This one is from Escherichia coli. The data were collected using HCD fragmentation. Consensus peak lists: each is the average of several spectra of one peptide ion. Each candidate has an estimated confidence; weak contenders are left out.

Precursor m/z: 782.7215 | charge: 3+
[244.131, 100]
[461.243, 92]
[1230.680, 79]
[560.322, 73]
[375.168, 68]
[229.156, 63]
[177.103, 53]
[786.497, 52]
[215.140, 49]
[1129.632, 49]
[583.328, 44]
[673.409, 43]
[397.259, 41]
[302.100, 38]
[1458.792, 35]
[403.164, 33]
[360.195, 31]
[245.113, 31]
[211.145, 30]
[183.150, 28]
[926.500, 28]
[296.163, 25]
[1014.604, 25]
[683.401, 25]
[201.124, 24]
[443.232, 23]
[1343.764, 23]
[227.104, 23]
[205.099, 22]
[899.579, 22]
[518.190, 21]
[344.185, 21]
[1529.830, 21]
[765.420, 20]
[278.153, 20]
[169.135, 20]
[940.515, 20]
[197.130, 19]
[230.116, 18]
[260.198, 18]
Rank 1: E[-18.0106]SGFDGELADLTDDILIYHLK [firm, 99%]
Modifications: cyclisation to pyroglutamate on E1
Formula: C106H160N24O36
Bonds covered: 14 of 20
Species: Escherichia coli
Residues the ladder does not order: E1-F4, G6-L8, L20-K21
Peak identities:
m/z 260.20: y2
m/z 302.10: int(DGE)
m/z 375.17: a4
m/z 397.26: y3
m/z 403.16: b4
m/z 518.19: b5
m/z 560.32: y4
m/z 673.41: y5
m/z 765.42: y13++
m/z 786.50: y6
m/z 899.58: y7
m/z 1014.60: y8
m/z 1129.63: y9
m/z 1230.68: y10
m/z 1343.76: y11
m/z 1458.79: y12
m/z 1529.83: y13